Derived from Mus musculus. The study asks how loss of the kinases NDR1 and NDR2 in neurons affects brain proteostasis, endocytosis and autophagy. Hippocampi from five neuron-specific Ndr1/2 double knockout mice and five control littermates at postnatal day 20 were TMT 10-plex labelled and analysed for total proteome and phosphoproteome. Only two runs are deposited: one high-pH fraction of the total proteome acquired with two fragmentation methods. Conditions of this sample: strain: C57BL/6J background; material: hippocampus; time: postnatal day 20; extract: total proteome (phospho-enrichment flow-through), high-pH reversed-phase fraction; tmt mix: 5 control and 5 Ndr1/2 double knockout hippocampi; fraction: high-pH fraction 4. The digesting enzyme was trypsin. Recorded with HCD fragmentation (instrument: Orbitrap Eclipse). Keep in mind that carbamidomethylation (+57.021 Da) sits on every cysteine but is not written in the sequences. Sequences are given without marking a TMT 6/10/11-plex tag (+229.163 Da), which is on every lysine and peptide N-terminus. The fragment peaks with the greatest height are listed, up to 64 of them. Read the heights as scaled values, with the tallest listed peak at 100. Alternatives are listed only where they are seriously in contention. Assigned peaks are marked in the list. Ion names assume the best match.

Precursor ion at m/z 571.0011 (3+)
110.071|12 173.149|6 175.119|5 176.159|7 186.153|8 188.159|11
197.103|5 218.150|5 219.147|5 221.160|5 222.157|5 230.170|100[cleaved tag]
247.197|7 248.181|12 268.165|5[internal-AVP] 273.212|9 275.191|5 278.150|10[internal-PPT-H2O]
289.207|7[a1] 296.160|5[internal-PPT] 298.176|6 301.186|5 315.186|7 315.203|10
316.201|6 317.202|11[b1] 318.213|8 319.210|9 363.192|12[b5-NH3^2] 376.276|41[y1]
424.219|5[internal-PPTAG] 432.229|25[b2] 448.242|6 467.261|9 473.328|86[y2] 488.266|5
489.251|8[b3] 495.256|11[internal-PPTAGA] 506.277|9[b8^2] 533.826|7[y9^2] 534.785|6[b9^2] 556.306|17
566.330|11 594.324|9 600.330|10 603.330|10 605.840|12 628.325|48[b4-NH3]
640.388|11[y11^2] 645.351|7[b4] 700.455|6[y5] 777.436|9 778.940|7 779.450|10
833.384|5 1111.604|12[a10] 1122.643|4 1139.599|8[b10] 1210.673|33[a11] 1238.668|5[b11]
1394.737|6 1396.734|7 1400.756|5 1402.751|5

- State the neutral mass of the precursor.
  That works out to 1709.981 Da: (m/z − 1.00728) × 3.

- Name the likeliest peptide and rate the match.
  SN(+0.98)GRPPTAGAVPK
Probability correct: 0.99
Lower-ranked matches: none found

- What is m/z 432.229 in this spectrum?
  The peak at m/z 432.229 is the ion b2, which here means the first 2 residues (SN), charge 1+.

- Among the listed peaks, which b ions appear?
  b1, b2, b3, b4, b8, b9, b10 and b11.